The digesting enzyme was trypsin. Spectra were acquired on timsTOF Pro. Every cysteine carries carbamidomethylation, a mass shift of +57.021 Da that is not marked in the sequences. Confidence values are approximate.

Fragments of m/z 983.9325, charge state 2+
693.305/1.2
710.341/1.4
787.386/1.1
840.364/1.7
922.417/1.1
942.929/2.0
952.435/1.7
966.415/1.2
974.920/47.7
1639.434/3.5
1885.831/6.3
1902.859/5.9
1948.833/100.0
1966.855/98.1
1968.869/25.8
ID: QPIM(+15.99)SHFGGEGCSTDSIK (prob. 0.60) or none of these (prob. 0.40)
Neutral mass: 1965.850 Da
Explained peaks:
693.305  b6-NH3
710.341  b6
840.364  b7-NH3
974.920  precursor-H2O 2+
1966.855  precursor